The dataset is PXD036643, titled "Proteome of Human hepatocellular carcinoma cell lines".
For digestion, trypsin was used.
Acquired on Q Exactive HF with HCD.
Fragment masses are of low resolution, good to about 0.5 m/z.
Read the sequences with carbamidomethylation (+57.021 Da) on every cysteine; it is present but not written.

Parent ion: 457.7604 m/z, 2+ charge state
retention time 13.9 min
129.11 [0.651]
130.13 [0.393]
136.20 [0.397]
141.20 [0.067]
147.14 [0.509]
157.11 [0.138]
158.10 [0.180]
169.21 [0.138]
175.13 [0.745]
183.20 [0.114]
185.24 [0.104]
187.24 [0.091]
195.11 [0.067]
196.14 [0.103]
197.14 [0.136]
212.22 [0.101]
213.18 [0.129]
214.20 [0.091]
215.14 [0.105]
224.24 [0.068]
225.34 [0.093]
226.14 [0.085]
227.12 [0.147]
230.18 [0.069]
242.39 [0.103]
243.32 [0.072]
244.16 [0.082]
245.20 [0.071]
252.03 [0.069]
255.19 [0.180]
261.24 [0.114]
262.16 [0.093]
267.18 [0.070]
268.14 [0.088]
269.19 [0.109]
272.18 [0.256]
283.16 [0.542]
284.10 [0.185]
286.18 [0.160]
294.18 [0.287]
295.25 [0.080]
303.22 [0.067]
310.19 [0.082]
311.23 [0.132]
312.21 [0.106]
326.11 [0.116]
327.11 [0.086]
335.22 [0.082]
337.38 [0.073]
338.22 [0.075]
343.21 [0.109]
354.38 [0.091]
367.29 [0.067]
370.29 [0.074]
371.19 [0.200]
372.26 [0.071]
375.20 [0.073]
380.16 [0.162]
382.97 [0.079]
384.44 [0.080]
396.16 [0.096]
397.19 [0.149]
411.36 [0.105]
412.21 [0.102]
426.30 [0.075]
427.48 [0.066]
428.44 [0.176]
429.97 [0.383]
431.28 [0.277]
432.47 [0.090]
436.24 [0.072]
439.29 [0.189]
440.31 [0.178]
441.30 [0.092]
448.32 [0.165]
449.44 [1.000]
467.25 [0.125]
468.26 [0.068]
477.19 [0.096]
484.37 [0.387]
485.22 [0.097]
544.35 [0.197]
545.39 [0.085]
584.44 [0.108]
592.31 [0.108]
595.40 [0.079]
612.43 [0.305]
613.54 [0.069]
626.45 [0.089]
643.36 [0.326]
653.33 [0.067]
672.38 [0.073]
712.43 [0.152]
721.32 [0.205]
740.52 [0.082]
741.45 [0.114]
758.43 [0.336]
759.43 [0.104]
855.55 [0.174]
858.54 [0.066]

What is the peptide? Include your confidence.
RDVLQQR - 0.99

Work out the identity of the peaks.
129.11,a1
157.11,y1-H2O
158.10,y1-NH3
175.13,y1
244.16,a2
255.19,b2-NH3
272.18,b2
286.18,y2-NH3
303.22,y2
343.21,a3
371.19,b3
372.26,b3 M+1
431.28,y3
432.47,y3 M+1
467.25,b4-NH3
484.37,b4
485.22,b4 M+1
544.35,y4
545.39,y4 M+1
595.40,b5-NH3
612.43,b5
613.54,b5 M+1
643.36,y5
740.52,b6
741.45,y6-NH3
758.43,y6
759.43,y6 M+1

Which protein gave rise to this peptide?
Heat shock protein 75 kDa, mitochondrial (TRAP1, Q12931), residues 415 to 421.

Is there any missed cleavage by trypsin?
Yes: after R1 (1 in all).